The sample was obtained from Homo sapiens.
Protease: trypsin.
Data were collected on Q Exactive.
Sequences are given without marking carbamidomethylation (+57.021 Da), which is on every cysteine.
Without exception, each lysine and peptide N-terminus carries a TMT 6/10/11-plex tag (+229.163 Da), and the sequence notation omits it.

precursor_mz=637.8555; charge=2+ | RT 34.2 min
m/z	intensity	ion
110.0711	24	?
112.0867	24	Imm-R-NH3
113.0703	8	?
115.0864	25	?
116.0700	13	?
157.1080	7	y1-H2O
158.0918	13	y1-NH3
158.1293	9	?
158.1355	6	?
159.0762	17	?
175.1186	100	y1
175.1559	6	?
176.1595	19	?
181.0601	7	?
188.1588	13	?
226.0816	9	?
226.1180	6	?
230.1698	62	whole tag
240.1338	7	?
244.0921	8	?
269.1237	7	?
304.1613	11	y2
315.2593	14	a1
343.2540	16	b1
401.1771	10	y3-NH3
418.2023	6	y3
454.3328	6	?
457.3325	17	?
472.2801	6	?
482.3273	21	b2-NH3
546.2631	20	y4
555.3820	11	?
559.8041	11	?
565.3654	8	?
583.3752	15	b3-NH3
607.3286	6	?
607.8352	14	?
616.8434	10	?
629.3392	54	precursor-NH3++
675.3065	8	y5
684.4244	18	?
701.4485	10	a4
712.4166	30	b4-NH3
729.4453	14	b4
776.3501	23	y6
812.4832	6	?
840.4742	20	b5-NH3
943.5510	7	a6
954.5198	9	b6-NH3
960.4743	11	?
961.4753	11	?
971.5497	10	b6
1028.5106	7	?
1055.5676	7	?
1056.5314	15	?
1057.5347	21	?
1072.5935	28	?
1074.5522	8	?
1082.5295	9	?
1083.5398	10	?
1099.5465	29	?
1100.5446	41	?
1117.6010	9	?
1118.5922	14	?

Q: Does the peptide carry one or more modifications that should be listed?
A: No, none.

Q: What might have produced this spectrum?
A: LRTEQNER
Probability correct: 99%